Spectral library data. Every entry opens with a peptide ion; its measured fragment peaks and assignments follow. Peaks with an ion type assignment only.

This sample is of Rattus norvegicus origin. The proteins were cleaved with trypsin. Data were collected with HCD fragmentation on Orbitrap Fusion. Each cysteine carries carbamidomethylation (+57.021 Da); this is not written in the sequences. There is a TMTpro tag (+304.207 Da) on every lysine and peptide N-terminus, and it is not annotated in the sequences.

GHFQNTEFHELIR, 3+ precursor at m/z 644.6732
mass=499.295;height=1.00 b2+
mass=120.081;height=0.73 Imm-F
mass=250.151;height=0.49 b2++
mass=362.236;height=0.49 b1+
mass=175.119;height=0.45 y1+
mass=814.457;height=0.34 y6+
mass=667.389;height=0.34 y5+
mass=471.300;height=0.33 a2+
mass=387.715;height=0.27 b4++
mass=401.287;height=0.26 y3+
mass=530.330;height=0.24 y4+
mass=646.364;height=0.22 b3+
mass=1158.591;height=0.22 y9+
mass=943.500;height=0.21 y7+
mass=1044.548;height=0.19 y8+
mass=618.369;height=0.16 a3+
mass=323.686;height=0.14 b3++
mass=444.737;height=0.14 b5++
mass=285.135;height=0.13 HF internal
mass=334.198;height=0.13 y5++
mass=486.255;height=0.11 b6-H2O++
mass=414.177;height=0.10 EFH internal
mass=288.203;height=0.09 y2+
mass=1269.625;height=0.09 y10-NH3+
mass=267.109;height=0.08 HE internal
mass=1286.649;height=0.08 y10+
mass=305.215;height=0.08 tag ion
mass=1141.565;height=0.08 y9-NH3+
mass=257.140;height=0.07 HF-CO internal
mass=276.135;height=0.06 FQ internal
mass=271.177;height=0.06 y2-NH3+
mass=436.223;height=0.06 b5-NH3++
mass=559.781;height=0.05 b7++
mass=1433.715;height=0.05 y11+
mass=495.260;height=0.05 b6++
mass=362.183;height=0.05 HEL-H2O internal
mass=158.093;height=0.05 y1-NH3+
mass=550.776;height=0.05 b7-H2O++
mass=243.109;height=0.04 QN internal
mass=774.423;height=0.04 b4+
mass=527.262;height=0.04 FHEL internal
mass=1140.580;height=0.04 y9-H2O+
mass=925.489;height=0.04 y7-H2O+
mass=396.167;height=0.04 EFH-H2O internal
mass=407.733;height=0.04 y6++
mass=380.193;height=0.03 HEL internal
mass=216.098;height=0.03 NT internal
mass=650.362;height=0.03 y5-NH3+
mass=635.317;height=0.03 y10-NH3++
mass=493.277;height=0.03 HELI internal
mass=512.319;height=0.03 y4-H2O+
mass=633.319;height=0.03 b8++
mass=543.221;height=0.03 EFHE internal
mass=334.241;height=0.03 a1+
mass=239.114;height=0.03 HE-CO internal
mass=463.249;height=0.02 y7-H2O++
mass=785.892;height=0.02 y12++
Confidence: 99%

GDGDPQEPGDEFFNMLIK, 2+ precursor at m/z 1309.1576
mass=649.311;height=1.00 b4+
mass=451.320;height=0.44 y1+
mass=1003.464;height=0.28 b7+
mass=477.262;height=0.22 b2+
mass=564.404;height=0.21 y2+
mass=874.422;height=0.12 b6+
mass=677.487;height=0.12 y3+
mass=305.214;height=0.11 tag ion
mass=975.470;height=0.08 a7+
mass=922.571;height=0.07 y5+
mass=808.528;height=0.06 y4+
mass=399.151;height=0.06 EPGD internal
mass=355.161;height=0.05 PQE internal
mass=1614.852;height=0.05 y11+
mass=1069.639;height=0.05 y6+
mass=270.108;height=0.05 GDP internal
mass=546.219;height=0.04 PGDEF internal
mass=362.236;height=0.04 b1+
mass=534.284;height=0.03 b3+
mass=846.428;height=0.03 a6+
mass=226.119;height=0.03 PQ internal
mass=262.118;height=0.03 FN internal
mass=1272.564;height=0.03 b10+
mass=631.300;height=0.03 b4-H2O+
mass=693.288;height=0.02 PGDEFF internal
mass=1216.710;height=0.02 y7+
mass=746.365;height=0.02 b5+
mass=120.081;height=0.02 Imm-F
mass=359.174;height=0.02 NML internal
mass=1401.608;height=0.02 b11+
mass=1345.752;height=0.02 y8+
mass=1969.004;height=0.01 y14+
mass=624.262;height=0.01 PQEPGD internal
mass=409.187;height=0.01 FFN internal
mass=334.241;height=0.01 a1+
mass=1254.553;height=0.01 b10-H2O+
Confidence: 99%

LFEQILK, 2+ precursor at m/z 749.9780
mass=418.299;height=1.00 b1+
mass=451.320;height=0.87 y1+
mass=822.468;height=0.78 b4+
mass=564.404;height=0.62 y2+
mass=305.214;height=0.50 tag ion
mass=694.409;height=0.47 b3+
mass=935.552;height=0.47 b5+
mass=390.304;height=0.45 a1+
mass=565.367;height=0.35 b2+
mass=677.488;height=0.28 y3+
mass=1048.636;height=0.25 b6+
mass=1081.657;height=0.18 y6+
mass=405.177;height=0.14 FEQ internal
mass=805.547;height=0.13 y4+
mass=794.473;height=0.12 a4+
mass=907.558;height=0.11 a5+
mass=934.589;height=0.11 y5+
mass=666.414;height=0.10 a3+
mass=537.372;height=0.08 a2+
mass=788.521;height=0.07 y4-NH3+
mass=518.261;height=0.06 FEQI internal
mass=277.118;height=0.05 FE internal
mass=787.536;height=0.03 y4-H2O+
mass=740.973;height=0.03 precursor-H2O++
mass=258.109;height=0.03 EQ internal
mass=120.081;height=0.03 Imm-F
mass=371.193;height=0.03 EQI internal
mass=916.578;height=0.03 y5-H2O+
mass=1020.640;height=0.03 a6+
mass=242.150;height=0.02 QI internal
mass=353.182;height=0.02 EQI-H2O internal
mass=214.155;height=0.02 QI-CO internal
Confidence: 99%

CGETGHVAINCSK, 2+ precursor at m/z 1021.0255
mass=946.437;height=1.00 b6+
mass=996.546;height=0.63 y6+
mass=812.425;height=0.58 y4+
mass=1045.506;height=0.56 b7+
mass=1116.542;height=0.53 b8+
mass=451.320;height=0.48 y1+
mass=918.442;height=0.44 a6+
mass=651.309;height=0.36 b3+
mass=305.215;height=0.32 tag ion
mass=698.383;height=0.31 y3+
mass=809.379;height=0.30 b5+
mass=925.509;height=0.29 y5+
mass=752.356;height=0.25 b4+
mass=538.352;height=0.23 y2+
mass=1095.614;height=0.22 y7+
mass=465.245;height=0.22 b1+
mass=1229.626;height=0.20 b9+
mass=623.314;height=0.17 a3+
mass=473.722;height=0.17 b6++
mass=1017.510;height=0.17 a7+
mass=1012.518;height=0.13 precursor-NH3++
mass=1343.668;height=0.12 b10+
mass=523.257;height=0.11 b7++
mass=558.775;height=0.11 b8++
mass=437.250;height=0.10 a1+
mass=1289.697;height=0.10 y9+
mass=522.267;height=0.08 b2+
mass=1201.629;height=0.07 a9+
mass=1576.806;height=0.06 y12+
mass=1012.023;height=0.06 precursor-H2O++
mass=1390.743;height=0.06 y10+
mass=1232.673;height=0.06 y8+
mass=724.361;height=0.06 a4+
mass=795.399;height=0.06 y4-NH3+
mass=1088.544;height=0.05 a8+
mass=791.368;height=0.04 b5-H2O+
mass=1027.493;height=0.04 b7-H2O+
mass=615.319;height=0.04 b9++
mass=421.256;height=0.03 HVAI internal
mass=1503.694;height=0.03 b11+
mass=308.172;height=0.03 HVA internal
mass=928.425;height=0.03 b6-H2O+
mass=365.193;height=0.03 GHVA internal
mass=979.523;height=0.03 y6-NH3+
mass=795.873;height=0.03 b12++
Confidence: 99%